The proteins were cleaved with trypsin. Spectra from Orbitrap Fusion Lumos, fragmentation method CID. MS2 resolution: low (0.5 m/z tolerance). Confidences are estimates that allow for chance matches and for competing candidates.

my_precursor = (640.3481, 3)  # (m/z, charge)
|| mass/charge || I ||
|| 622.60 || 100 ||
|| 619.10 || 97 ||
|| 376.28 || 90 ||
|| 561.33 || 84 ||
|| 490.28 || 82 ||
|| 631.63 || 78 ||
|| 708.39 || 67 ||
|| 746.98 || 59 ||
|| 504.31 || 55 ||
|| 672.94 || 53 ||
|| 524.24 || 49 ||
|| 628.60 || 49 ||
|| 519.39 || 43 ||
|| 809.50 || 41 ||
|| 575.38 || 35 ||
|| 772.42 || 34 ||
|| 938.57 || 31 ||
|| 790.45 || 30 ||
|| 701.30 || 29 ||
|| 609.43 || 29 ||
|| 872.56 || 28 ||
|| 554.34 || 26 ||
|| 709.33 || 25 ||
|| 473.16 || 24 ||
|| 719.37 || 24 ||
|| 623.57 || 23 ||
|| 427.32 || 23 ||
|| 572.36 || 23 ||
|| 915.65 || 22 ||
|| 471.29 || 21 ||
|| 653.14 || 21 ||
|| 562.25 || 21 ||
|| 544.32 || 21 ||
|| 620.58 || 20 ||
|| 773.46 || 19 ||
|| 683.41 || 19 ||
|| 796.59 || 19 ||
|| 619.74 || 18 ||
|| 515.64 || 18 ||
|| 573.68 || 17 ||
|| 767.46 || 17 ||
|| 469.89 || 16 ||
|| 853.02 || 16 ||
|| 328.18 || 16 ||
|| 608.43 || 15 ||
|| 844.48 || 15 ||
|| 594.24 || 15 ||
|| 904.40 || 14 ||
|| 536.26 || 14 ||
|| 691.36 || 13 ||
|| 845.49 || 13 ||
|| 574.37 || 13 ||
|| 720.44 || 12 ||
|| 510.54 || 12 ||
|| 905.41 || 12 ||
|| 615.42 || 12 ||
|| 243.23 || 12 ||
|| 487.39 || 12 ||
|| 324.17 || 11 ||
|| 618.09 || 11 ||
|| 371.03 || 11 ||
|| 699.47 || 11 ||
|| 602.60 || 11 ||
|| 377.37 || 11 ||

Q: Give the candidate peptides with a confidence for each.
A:
* TLLVSTSAVDNNEAQK[TMT6plex] [0.99]

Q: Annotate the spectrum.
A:
| m/z | ion |
|---|---|
| 328.18 | b3 |
| 376.28 | y1 |
| 377.37 | y1 13C |
| 427.32 | b4 |
| 504.31 | y2 |
| 524.24 | y7++ |
| 575.38 | y3 |
| 608.43 | b12++ |
| 609.43 | y9++ |
| 615.42 | b6 |
| 653.14 | y10++ |
| 672.94 | b13++ |
| 708.39 | b14++ |
| 746.98 | y12++ |
| 772.42 | b15++ |
| 796.59 | y13++ |
| 853.02 | y14++ |
| 872.56 | b9 |

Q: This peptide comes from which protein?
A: RNA-binding protein 26 (RBM26, Q5T8P6), residues 710 to 725.

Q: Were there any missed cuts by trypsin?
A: None were missed.